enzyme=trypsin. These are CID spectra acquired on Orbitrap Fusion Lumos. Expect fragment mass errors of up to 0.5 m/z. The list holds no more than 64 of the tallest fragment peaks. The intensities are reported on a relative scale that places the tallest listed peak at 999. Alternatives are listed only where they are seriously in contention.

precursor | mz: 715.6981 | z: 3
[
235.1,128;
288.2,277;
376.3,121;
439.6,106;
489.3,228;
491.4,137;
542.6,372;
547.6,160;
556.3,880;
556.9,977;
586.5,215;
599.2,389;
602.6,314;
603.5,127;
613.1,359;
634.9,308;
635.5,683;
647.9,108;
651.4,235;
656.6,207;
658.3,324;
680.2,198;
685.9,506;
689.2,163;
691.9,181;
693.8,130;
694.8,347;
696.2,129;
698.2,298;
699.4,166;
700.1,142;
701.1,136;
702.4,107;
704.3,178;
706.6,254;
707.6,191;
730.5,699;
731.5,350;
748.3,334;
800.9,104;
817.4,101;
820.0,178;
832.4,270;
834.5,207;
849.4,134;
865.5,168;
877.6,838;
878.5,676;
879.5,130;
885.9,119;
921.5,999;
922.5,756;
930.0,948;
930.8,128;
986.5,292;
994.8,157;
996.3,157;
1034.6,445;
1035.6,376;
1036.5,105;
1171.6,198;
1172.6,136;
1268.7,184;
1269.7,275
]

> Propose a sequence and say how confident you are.
(tmt)-QMLQFPHISQC(cam)EELR
Conf.: very strong
Also possible: none close

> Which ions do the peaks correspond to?
288.2 is y2; 834.5 is y6; 921.5 is y7; 1034.6 is y8; 1171.6 is y9; 586.5 is y9++; 1268.7 is y10; 634.9 is y10++; 489.3 is b2; 730.5 is b4; 877.6 is b5; 556.3 is b7++; 613.1 is b8++; 656.6 is b9++; 800.9 is b11++; 986.5 is b14++; 820.0 is y13-H2O++; 731.5 is b4 13C; 922.5 is y7 13C; 1172.6 is y9 13C

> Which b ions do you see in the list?
b2, b4, b5, b7, b8, b9, b11 and b14.

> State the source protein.
G protein-coupled receptor kinase 6 (GRK6, P43250), residues 32 to 46.